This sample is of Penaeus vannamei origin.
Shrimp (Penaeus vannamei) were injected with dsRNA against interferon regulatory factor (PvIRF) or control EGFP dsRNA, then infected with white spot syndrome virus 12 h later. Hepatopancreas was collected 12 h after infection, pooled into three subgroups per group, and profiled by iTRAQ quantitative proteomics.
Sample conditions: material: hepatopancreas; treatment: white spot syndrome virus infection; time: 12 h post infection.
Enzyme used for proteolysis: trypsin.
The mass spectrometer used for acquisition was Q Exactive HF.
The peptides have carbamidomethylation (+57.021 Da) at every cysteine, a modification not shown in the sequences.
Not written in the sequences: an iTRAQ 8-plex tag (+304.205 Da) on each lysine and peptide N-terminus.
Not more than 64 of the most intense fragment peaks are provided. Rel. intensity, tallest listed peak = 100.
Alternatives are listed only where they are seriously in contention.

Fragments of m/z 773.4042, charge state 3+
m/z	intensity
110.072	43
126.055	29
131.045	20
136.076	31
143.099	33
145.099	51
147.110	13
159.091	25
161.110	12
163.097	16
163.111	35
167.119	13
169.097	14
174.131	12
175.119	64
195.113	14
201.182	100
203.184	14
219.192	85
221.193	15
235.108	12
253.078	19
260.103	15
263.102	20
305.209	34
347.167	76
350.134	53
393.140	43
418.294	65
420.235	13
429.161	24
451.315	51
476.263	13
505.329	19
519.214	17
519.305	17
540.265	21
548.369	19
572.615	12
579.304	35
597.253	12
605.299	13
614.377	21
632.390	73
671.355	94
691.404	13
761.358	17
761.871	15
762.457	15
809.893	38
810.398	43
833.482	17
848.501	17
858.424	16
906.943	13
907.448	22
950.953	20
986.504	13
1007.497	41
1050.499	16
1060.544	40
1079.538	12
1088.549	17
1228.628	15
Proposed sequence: LSWAAFEEEKGDGDR
Confidence: confident, 99%
Formula: C88[13C]14H156N26[15N]2O33 | Calculated mass: 2317.1800 Da | Share of listed intensity explained: 21% | Bonds covered: 10 of 14 | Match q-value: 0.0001 | Observed mass: 2317.191 Da | Residues whose order the peaks leave open: F6-E7, G11-D12, G13-D14
Assignments:
y3 347.167
b1 418.294
y1 175.119
imm(W) 159.091
y13++ 907.448
y14++ 950.953
b2 505.329
y5 519.214
b5 833.482
b4 762.457
b12++ 986.504
y8++ 605.299
b3 691.404
y6++ 476.263